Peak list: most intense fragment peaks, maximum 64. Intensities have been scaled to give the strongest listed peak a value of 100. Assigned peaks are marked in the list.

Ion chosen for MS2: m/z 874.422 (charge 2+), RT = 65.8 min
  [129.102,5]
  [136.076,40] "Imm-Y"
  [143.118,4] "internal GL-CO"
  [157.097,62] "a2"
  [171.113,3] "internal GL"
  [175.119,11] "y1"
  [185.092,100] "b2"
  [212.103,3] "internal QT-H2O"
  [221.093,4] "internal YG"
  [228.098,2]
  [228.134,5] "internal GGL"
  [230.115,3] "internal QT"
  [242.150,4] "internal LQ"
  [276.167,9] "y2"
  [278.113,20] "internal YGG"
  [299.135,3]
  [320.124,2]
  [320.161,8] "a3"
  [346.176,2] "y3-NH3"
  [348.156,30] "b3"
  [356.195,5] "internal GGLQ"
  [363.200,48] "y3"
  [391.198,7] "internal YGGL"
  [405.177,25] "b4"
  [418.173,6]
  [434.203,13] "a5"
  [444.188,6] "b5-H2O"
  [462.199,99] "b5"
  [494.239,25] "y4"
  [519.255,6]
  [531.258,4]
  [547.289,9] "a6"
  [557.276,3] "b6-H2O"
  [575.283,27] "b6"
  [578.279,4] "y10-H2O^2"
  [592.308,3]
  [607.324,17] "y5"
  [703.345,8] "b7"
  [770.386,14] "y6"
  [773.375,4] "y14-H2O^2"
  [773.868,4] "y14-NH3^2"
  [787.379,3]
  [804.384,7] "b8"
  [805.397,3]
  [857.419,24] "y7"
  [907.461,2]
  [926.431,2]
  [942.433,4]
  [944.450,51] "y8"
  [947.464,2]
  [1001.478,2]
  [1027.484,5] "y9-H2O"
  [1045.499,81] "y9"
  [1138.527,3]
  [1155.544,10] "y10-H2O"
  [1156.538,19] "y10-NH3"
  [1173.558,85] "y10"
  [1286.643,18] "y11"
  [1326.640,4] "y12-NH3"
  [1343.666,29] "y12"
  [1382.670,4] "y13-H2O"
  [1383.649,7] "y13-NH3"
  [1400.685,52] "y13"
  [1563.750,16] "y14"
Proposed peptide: [Delta:H(2)C(2)]-SAYGGLQTSSYLMSTR
Reliability: fairly high
Intensity explained: 95%; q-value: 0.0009; Protein match: Neurofilament light polypeptide (NEFL, P07196); Location: 422-437; Taxon: Homo sapiens

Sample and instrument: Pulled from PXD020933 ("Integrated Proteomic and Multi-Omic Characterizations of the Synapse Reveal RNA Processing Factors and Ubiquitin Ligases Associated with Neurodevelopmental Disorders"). The study's record names Homo sapiens and Mus musculus. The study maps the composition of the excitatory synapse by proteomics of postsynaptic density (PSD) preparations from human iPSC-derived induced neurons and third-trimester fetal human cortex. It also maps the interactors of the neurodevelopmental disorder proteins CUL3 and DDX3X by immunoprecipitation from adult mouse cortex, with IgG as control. Conditions of this sample: strain: hiPSC-derived induced neurons; material: induced neurons; time: 3 weeks; extract: postsynaptic density fraction. Proteolysis: trypsin. Instrument = Q Exactive; fragmentation = HCD.